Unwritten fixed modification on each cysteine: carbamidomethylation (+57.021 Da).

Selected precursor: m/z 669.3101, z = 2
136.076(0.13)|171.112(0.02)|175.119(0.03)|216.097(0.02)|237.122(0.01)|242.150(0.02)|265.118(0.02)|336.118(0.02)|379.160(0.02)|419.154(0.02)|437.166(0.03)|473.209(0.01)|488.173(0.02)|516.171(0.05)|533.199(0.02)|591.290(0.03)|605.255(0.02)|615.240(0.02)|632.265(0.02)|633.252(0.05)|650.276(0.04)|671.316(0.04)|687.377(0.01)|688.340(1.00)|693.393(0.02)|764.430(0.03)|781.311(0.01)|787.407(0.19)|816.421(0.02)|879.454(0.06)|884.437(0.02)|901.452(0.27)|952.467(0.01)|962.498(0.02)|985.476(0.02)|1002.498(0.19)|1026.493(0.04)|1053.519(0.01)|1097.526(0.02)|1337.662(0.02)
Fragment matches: 175.119 -> y1, 591.290 -> y4, 688.340 -> y5, 787.407 -> y6, 901.452 -> y7, 1002.498 -> y8, 336.118 -> b3, 437.166 -> b4, 650.276 -> b6, 473.209 -> y3-NH3, 671.316 -> y5-NH3, 985.476 -> y8-NH3, 419.154 -> b4-H2O, 533.199 -> b5-H2O, 632.265 -> b6-H2O, 633.252 -> b6-NH3, 216.097 -> internal TN, 237.122 -> internal YT-CO, 265.118 -> internal YT, 379.160 -> internal YTN, 136.076 -> immonium Y
Plausible peptides:
1. GDYTNVPTWER (99%)
PTMs: none
Molecular formula: C59H84N16O20
Calculated mass: 1336.6048 Da
Error: +0.6 ppm
Share of listed intensity explained: 83%
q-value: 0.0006
Protein: Methionine--tRNA ligase (metG, A0A6N2QV75)
Species: Schaalia odontolytica
Precursor neutral mass: 1336.606 Da
Termini: one end was not made by the enzyme

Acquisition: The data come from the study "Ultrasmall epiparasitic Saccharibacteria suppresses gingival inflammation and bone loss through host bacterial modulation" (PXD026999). Derived from Schaalia odontolytica. Cells grown 24 h in BHI; SDS boiling, freeze-thaw and washes to purify cell walls; mutanolysin release of cell wall proteins; FASP trypsin digestion; C18 cleanup; nanoLC-MS/MS on Orbitrap Fusion. The sample: material: cell wall; medium: brain heart infusion (BHI) broth; time: 24 h growth; extract: mutanolysin-released cell wall proteins. enzyme=trypsin. MS instrument: Orbitrap Fusion.